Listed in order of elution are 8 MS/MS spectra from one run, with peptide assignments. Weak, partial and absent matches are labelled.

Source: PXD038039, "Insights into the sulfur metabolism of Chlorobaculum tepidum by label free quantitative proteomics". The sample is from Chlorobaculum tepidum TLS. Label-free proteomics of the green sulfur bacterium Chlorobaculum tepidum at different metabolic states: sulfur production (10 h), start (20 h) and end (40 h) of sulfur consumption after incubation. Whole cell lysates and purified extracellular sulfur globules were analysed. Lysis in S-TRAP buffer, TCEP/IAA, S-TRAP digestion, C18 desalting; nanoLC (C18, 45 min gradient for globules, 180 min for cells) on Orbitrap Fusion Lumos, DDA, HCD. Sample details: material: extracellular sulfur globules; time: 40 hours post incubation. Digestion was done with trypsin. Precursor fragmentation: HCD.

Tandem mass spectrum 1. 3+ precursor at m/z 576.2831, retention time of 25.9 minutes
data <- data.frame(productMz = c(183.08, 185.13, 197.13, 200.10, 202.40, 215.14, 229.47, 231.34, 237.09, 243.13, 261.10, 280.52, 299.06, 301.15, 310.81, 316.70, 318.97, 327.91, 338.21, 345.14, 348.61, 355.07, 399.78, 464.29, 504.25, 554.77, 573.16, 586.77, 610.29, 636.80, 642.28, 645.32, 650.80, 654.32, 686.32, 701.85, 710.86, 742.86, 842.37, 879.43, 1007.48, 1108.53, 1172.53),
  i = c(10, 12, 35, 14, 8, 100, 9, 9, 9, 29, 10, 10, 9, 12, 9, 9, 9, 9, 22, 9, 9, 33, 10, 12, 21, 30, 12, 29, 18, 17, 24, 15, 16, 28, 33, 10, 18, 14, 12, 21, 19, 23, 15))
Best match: EIIAQTGATSM[Oxidation]KEM[Oxidation]GK
Assignment confidence: 90%
Backbone bonds with an ion: 5 of 15; Protein: GatB/Yqey family protein (CT0607, Q8KES5); Residues: 109-124; Taxon: Chlorobaculum tepidum; Observed mass: 1725.827 Da
Annotated peaks:
215.14 → a2
243.13 → b2
301.15 → int. AQT
338.21 → b3-18
554.77 → y11-64(2+)
586.77 → y11(2+)
642.28 → y12-17(2+)
650.80 → y12(2+)
654.32 → y13-64(2+)
686.32 → y13(2+)
710.86 → y14-64(2+)
742.86 → y14(2+)
842.37 → y7
879.43 → y8-64
1007.48 → y10-64
1108.53 → y11-64
1172.53 → y11

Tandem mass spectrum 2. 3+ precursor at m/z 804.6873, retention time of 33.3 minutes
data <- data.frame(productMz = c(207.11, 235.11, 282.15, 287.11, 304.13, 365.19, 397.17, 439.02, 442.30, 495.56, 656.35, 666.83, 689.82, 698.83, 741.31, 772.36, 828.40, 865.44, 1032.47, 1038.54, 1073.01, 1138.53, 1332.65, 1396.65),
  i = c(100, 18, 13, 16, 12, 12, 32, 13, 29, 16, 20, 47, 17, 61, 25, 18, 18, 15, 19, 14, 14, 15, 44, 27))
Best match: SFSTGGGM[Oxidation]GFAPPSDATGDYKAM[Oxidation]K
Assignment confidence: 60%
Observed mass: 2411.040 Da
Annotated peaks:
207.11 → a2
235.11 → b2
282.15 → int. PPS
304.13 → b3-18
365.19 → y3
397.17 → int. PPSD
656.35 → y5
666.83 → y13-64(2+)
689.82 → y13-18(2+)
698.83 → y13(2+)
828.40 → y7
865.44 → y8-64
1332.65 → y13-64
1396.65 → y13

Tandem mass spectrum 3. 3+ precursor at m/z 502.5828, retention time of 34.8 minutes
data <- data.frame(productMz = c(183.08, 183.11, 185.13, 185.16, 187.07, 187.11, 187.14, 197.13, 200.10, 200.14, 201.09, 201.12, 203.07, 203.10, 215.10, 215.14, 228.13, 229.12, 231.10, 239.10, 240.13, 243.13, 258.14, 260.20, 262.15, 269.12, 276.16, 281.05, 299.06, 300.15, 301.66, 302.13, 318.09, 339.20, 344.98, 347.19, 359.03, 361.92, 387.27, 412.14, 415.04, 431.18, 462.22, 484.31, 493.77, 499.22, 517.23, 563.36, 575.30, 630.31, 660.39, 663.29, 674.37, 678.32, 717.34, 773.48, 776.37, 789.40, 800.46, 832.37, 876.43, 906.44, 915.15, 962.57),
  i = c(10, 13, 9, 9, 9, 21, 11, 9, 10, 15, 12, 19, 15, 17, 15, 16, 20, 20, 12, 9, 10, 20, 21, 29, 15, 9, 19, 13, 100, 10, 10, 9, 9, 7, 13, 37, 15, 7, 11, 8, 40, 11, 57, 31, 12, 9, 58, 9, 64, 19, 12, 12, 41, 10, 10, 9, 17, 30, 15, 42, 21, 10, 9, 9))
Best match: AKDSDISDVLDAEK
Assignment confidence: 99%
Backbone bonds with an ion: 9 of 13; Protein: Peptidyl-prolyl cis-trans isomerase, PpiC-type (CT0203, Q8KFW7); Residues: 524-537; Taxon: Chlorobaculum tepidum; Observed mass: 1504.727 Da
Annotated peaks:
183.11 → b2-17
200.14 → b2
258.14 → y2-18
276.16 → y2
300.15 → int. LDA
302.13 → int. SDV
318.09 → int. DSD
347.19 → y3
431.18 → int. DSDI
462.22 → y4
499.22 → b5-18
517.23 → b5
575.30 → y5
630.31 → b6
674.37 → y6
717.34 → b7
789.40 → y7
832.37 → b8
876.43 → y8

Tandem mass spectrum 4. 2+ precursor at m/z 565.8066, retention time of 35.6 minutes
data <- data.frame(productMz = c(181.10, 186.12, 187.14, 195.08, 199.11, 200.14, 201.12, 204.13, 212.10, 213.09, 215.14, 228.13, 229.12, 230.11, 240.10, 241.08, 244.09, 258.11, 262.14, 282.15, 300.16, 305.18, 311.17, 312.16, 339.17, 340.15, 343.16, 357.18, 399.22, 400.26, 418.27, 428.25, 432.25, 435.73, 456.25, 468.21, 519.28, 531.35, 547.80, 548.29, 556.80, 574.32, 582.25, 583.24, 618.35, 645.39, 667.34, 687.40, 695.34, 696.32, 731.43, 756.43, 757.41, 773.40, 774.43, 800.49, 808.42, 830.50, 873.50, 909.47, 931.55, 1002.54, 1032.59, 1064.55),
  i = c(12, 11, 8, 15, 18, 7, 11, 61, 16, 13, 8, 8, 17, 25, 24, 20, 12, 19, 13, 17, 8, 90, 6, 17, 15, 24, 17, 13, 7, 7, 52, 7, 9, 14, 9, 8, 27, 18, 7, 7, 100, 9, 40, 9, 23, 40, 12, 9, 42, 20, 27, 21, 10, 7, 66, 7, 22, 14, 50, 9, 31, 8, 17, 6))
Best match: QEVENILTGK
Assignment confidence: 99%
Backbone bonds with an ion: 8 of 9; Protein: Phospho-2-dehydro-3-deoxyheptonate aldolase (aroF, Q8KDR4); Residues: 40-49; Taxon: Chlorobaculum tepidum; Observed mass: 1129.599 Da
Annotated peaks:
186.12 → y2-18
187.14 → int. LT-28
200.14 → int. NI-28
201.12 → int. EV-28
204.13 → y2
215.14 → int. LT
228.13 → int. NI
229.12 → int. EV
230.11 → a2
240.10 → b2-18
241.08 → b2-17
244.09 → int. EN
258.11 → b2
305.18 → y3
339.17 → b3-18
340.15 → b3-17
343.16 → int. VEN
357.18 → b3
400.26 → y4-18
418.27 → y4
428.25 → y8-18(2+)
456.25 → int. VENI
468.21 → b4-18
531.35 → y5
556.80 → p-18(2+)
582.25 → b5-18
583.24 → b5-17
645.39 → y6
695.34 → b6-18
696.32 → b6-17
756.43 → y7-18
757.41 → y7-17
774.43 → y7
808.42 → b7-18
873.50 → y8
909.47 → b8-18
1002.54 → y9

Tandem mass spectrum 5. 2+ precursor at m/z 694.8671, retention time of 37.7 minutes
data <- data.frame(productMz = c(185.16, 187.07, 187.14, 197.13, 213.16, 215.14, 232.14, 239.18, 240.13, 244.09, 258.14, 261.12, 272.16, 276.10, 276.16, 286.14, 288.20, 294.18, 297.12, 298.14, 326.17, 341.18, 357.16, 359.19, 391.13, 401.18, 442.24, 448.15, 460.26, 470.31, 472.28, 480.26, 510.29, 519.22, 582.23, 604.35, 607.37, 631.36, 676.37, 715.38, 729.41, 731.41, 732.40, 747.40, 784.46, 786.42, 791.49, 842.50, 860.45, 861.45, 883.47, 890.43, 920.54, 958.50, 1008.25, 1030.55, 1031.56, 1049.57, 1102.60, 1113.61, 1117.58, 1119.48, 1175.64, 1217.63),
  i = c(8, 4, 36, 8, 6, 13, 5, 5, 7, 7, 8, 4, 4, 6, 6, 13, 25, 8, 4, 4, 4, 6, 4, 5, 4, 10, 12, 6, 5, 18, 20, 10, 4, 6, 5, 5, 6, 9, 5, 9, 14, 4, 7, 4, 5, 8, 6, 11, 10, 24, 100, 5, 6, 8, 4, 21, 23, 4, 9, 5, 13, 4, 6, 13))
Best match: TGLSFPAANQAVGR
Assignment confidence: 90%
Backbone bonds with an ion: 6 of 13; Protein: Fido domain-containing protein (CT0678, Q8KEL0); Residues: 326-339; Taxon: Chlorobaculum tepidum; Observed mass: 1387.720 Da
Annotated peaks:
232.14 → y2
240.13 → int. PAA
258.14 → int. GLS
272.16 → b3
341.18 → b4-18
359.19 → b4
442.24 → y9(2+)
715.38 → y7
786.42 → y8
883.47 → y9
1030.55 → y10
1031.56 → y10 13C
1117.58 → y11

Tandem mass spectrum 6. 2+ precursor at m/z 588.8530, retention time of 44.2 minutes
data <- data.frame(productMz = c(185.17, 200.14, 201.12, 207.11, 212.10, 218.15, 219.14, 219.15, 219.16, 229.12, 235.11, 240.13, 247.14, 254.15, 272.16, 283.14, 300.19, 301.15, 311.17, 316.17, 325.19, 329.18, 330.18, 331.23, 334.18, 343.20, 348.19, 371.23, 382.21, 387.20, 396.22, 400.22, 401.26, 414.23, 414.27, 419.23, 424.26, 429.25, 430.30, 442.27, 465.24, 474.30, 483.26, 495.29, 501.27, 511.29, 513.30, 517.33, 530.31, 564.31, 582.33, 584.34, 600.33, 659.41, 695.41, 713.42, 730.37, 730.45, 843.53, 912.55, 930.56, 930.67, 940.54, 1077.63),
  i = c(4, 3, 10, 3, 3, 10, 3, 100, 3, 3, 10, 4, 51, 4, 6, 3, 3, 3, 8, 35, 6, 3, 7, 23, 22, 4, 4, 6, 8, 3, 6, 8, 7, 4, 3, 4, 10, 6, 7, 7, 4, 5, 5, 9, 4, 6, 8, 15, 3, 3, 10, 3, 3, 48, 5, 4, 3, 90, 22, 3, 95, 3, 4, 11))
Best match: VFSIAAASVLAK
Assignment confidence: 99%
Backbone bonds with an ion: 9 of 11; Protein: Ribonuclease HII (rnhB, Q8KAA5); Residues: 139-150; Taxon: Chlorobaculum tepidum; Observed mass: 1175.691 Da
Annotated peaks:
200.14 → y2-18
201.12 → y2-17
207.11 → int. FS-28
218.15 → y2
219.15 → a2
235.11 → int. FS
247.14 → b2
254.15 → int. SIA-18
272.16 → int. SIA
300.19 → int. SVL
301.15 → int. AAAS
316.17 → b3-18
329.18 → int. AASV
330.18 → int. FSI-18
331.23 → y3
334.18 → b3
343.20 → int. SIAA
348.19 → int. FSI
371.23 → int. ASVL
419.23 → int. FSIA
429.25 → b4-18
430.30 → y4
517.33 → y5
530.31 → y11-18(2+)
659.41 → y7
713.42 → y8-17
730.45 → y8
843.53 → y9
912.55 → y10-18
930.56 → y10
1077.63 → y11

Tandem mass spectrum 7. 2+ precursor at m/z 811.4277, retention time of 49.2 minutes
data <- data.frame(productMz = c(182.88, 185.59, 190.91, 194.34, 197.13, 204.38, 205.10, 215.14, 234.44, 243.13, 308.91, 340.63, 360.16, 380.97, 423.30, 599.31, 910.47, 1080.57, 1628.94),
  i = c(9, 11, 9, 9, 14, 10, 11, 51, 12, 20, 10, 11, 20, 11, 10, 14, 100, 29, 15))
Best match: EILDAGIPFDSVAFK
Assignment confidence: 90%
Backbone bonds with an ion: 4 of 14; Protein: Oxaloacetate decarboxylase, alpha subunit (oadA, Q8KE56); Residues: 170-184; Taxon: Chlorobaculum tepidum; Observed mass: 1620.841 Da
Annotated peaks:
215.14 → a2
243.13 → b2
360.16 → int. PFD
599.31 → b6
910.47 → y8
1080.57 → y10

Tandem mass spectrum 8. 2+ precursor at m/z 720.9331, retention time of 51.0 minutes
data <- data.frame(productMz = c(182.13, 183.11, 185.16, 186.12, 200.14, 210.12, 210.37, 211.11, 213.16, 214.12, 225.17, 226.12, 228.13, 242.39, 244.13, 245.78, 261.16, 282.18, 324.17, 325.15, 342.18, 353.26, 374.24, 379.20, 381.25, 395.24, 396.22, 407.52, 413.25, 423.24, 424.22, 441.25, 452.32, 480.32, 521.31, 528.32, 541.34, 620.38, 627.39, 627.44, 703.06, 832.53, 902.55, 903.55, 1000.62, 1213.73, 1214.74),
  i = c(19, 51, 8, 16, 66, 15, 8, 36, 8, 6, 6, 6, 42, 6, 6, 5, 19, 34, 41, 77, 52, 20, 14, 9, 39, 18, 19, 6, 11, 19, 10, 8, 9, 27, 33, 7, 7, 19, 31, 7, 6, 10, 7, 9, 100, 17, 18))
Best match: QVNVPALVVFLNK
Assignment confidence: 99%
Backbone bonds with an ion: 8 of 12; Protein: Elongation factor Tu (tuf, Q8KAH0); Residues: 125-137; Taxon: Chlorobaculum tepidum; Observed mass: 1439.852 Da
Annotated peaks:
185.16 → int. LV-28
186.12 → int. VN-28
200.14 → a2
210.12 → b2-18
211.11 → b2-17
213.16 → int. LV
214.12 → int. VN
228.13 → b2
244.13 → y2-17
261.16 → y2
282.18 → int. PAL
324.17 → b3-18
325.15 → b3-17
342.18 → b3
374.24 → y3
381.25 → int. VPAL
413.25 → a4
423.24 → b4-18
424.22 → b4-17
441.25 → b4
480.32 → int. PALVV
521.31 → y4
620.38 → y5
627.39 → int. PALVVF
832.53 → y7
902.55 → b9-18
1000.62 → y9
1213.73 → y11
1214.74 → y11 13C